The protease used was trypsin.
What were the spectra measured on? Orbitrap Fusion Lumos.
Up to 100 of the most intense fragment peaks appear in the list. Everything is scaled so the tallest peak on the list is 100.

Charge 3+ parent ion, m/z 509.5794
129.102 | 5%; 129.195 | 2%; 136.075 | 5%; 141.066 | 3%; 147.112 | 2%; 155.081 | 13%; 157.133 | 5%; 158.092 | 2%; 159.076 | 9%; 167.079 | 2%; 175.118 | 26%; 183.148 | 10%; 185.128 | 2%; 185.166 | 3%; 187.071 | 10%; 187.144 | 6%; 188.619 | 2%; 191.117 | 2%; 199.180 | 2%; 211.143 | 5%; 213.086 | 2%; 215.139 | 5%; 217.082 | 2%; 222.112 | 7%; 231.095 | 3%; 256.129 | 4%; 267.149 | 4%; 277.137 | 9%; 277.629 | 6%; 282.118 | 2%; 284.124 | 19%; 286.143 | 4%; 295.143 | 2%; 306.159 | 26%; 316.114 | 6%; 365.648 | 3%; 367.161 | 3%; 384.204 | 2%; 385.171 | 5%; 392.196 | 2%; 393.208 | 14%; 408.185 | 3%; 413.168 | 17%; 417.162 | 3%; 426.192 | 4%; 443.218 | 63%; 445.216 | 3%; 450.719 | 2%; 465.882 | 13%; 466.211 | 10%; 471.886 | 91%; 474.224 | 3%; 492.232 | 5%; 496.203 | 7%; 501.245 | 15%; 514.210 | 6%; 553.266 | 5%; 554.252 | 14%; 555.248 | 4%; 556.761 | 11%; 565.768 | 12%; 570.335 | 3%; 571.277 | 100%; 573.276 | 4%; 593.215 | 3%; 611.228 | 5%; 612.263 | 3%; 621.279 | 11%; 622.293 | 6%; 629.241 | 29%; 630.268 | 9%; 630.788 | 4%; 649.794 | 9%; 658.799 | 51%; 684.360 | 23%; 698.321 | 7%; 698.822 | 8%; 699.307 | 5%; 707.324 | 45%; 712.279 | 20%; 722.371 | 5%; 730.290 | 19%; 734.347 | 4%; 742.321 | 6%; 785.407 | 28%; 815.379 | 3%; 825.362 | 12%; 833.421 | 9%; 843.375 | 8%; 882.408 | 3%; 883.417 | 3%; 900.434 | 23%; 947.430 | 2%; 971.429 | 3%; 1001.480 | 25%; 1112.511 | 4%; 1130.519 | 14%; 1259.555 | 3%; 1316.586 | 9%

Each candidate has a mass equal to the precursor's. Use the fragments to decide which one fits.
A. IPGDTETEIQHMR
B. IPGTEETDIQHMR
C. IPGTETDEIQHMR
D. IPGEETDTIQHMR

D; IPGEETDTIQHMR.

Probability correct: 99%
Explained peaks:
| m/z | ion |
|---|---|
| 571.28 | y4 |
| 471.89 | y12+++ |
| 443.22 | y3 |
| 658.80 | y11++ |
| 707.32 | y12++ |
| 629.24 | int PGEETD |
| 785.41 | y6 |
| 306.16 | y2 |
| 175.12 | y1 |
| 1001.48 | y8 |
| 684.36 | y5 |
| 900.43 | y7 |
| 284.12 | int PGE |
| 413.17 | int PGEE |
| 501.25 | y8++ |
| 393.21 | y6++ |
| 554.25 | y4-NH3 |
| 1130.52 | y9 |
| 155.08 | int PG |
| 565.77 | y9++ |
| 825.36 | b8-H2O |
| 556.76 | y9-H2O++ |
| 621.28 | y10-H2O++ |
| 187.07 | int GE |
| 183.15 | a2 |
| 649.79 | y11-H2O++ |
| 1316.59 | y11 |
| 159.08 | int GE-CO |
| 698.82 | y12-H2O++ M+1 |
| 843.38 | b8 |
| 222.11 | y3++ |
| 698.32 | y12-H2O++ |
| 316.11 | int GEE |
| 742.32 | b7 |
| 277.63 | y4-NH3++ |
| 514.21 | int PGEET |
| 187.14 | int TI-CO |
| 553.27 | y4-H2O |
| 211.14 | b2 |
| 215.14 | int TI |
| 426.19 | y3-NH3 |
| 1112.51 | y9-H2O |
| 286.14 | y4++ |
| 1259.56 | y10 |
| 231.10 | int ET |
| 417.16 | int GEET |
| 815.38 | a8 |
| 384.20 | y6-H2O++ |
| 450.72 | y7++ |
| 217.08 | int TD |
| 213.09 | int ET-H2O |
| 158.09 | y1-NH3 |